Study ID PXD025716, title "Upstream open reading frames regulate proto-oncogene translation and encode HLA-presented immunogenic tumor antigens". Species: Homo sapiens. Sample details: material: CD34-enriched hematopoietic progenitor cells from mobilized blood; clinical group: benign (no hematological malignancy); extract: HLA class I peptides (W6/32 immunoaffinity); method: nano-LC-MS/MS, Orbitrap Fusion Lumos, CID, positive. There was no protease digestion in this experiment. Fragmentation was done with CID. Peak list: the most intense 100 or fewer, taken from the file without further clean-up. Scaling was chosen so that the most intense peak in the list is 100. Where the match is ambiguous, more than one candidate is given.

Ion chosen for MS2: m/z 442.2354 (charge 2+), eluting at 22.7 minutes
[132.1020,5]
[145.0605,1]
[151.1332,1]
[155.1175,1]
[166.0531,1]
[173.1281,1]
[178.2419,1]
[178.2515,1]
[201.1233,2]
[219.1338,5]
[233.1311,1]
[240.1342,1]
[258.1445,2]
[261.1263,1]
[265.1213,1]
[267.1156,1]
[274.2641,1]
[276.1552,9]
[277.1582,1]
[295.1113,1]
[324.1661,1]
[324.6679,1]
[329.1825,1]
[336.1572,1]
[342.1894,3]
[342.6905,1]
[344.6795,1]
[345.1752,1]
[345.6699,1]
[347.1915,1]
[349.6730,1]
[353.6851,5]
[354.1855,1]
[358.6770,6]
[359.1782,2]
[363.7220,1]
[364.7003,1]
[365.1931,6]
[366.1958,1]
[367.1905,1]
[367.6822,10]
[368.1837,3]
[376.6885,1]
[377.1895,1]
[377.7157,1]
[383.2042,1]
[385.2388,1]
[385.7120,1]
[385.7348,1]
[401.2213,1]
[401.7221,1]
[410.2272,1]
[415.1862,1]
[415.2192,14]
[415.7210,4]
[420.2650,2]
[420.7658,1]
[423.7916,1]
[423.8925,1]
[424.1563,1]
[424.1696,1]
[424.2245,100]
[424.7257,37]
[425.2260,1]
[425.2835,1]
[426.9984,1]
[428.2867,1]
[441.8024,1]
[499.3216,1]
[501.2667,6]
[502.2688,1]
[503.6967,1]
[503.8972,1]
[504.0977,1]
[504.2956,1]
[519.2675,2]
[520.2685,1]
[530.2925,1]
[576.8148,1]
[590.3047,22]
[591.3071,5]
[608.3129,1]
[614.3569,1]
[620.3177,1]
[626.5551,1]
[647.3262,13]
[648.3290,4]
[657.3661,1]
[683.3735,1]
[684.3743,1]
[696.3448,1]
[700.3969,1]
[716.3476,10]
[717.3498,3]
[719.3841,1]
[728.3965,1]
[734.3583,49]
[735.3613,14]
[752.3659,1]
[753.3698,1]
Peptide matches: {"EPRPGAGSL": 0.99}
Calculated mass: 882.4559 Da
Precursor mass error: +0.4 ppm
Explained intensity: 43%
Bonds covered: 7 of 8
Precursor neutral mass: 882.456 Da
Order not shown by the fragments: P4-G5
Peaks accounted for: b8-H2O 734.3583, b6-H2O 590.3047, b8-H2O 13C 735.3613, b7-H2O 647.3262, b8-H2O^2 367.6822, y3 276.1552, y6 501.2667, b3-H2O 365.1931, y2 219.1338, b6-H2O 13C 591.3071, y1 132.1020, b7-H2O 13C 648.3290, b8-H2O^2 13C 368.1837, b5-H2O 519.2675, y3-H2O 258.1445, y2-H2O 201.1233, y6 13C 502.2688, y7^2 329.1825, y4 347.1915, int(GS) 145.0605, b3-H2O 13C 366.1958, y3 13C 277.1582, b8^2 376.6885, b5-H2O 13C 520.2685, b3 383.2042, b7-H2O^2 324.1661, b8 752.3659, b7-H2O^2 13C 324.6679, y8^2 377.7157, y7 657.3661, b8^2 13C 377.1895, b6 608.3129